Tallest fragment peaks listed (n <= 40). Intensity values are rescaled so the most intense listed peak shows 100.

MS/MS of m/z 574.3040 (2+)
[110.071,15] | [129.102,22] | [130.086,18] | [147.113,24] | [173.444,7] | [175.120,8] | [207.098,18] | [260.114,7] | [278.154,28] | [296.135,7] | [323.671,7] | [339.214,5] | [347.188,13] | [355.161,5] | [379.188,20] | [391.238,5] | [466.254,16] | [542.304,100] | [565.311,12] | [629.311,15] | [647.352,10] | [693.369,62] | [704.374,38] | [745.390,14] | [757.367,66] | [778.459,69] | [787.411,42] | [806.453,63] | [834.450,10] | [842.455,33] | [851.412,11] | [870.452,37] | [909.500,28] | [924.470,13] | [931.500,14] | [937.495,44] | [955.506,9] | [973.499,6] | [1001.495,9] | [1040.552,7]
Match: VM(ox)RPEQIMK - 0.99
Chemical formula: C48H86N14O14S2
Monoisotopic mass: 1146.5889 Da
Mass error: +3.9 ppm
From protein: V-type proton ATPase 16 kDa proteolipid subunit c (ATP6V0C, P27449)
Residues: 46-54
Order not shown by the fragments: V1-R3, P4-E5
Peaks accounted for: y1-H2O at 129.10, y1-NH3 at 130.09, y1 at 147.11, y2 at 278.15, b3-CH4SO at 339.21, int PEQ at 355.16, b6++ at 379.19, y3 at 391.24, p-CH4SO++ at 542.30, b5-CH4SO at 565.31, b5 at 629.31, b6-CH4SO at 693.37, y6 at 745.39, b6 at 757.37, b7-CH4SO at 806.45, a7 at 842.46, b7 at 870.45, b8-CH4SO at 937.50, a8 at 973.50, b8 at 1001.50
Likely co-fragmented peptide: GTHM(ox)GPFVER, charge 2, m/z 573.77; its peaks: y1 at 175.12, b3 at 296.14, y5 at 647.35, y6 at 704.37, y7 at 851.41

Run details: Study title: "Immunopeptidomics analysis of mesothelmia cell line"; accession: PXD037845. Material from Homo sapiens was analysed. These are peptides measured without any protease digest. Mass spectrometer used: Orbitrap Fusion.